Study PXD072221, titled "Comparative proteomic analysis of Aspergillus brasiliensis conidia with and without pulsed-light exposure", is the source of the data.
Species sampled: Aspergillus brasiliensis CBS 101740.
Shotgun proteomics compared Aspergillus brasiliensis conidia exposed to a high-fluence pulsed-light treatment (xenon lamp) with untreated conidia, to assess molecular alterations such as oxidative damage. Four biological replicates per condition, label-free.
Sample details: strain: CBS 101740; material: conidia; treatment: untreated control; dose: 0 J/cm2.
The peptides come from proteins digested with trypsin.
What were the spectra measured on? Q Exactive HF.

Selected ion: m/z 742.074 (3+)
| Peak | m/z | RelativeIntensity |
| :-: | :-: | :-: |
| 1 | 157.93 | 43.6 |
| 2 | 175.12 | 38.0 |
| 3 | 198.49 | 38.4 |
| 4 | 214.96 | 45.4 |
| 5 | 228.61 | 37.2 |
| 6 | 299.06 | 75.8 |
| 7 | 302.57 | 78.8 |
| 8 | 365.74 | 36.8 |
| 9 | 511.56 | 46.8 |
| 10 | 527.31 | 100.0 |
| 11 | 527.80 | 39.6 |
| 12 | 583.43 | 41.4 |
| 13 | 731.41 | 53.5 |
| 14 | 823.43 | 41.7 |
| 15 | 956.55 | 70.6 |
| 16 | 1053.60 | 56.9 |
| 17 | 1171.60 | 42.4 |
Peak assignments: [(175.12, "y1"), (731.41, "y7"), (956.55, "y9"), (1053.60, "y10"), (527.31, "y10(2+)"), (823.43, "y15(2+)"), (1171.60, "b10")]
Peptide matches: {"KTIHVSQTEFPPKSPTIASR": "90%"}
Modifications: none
Formula: C99H162N28O30
Intensity explained: 45%
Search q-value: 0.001
Observed mass: 2223.200 Da
Order not fixed by the main ion series: K1-V5, S6-F10, P12-K13, S14-S19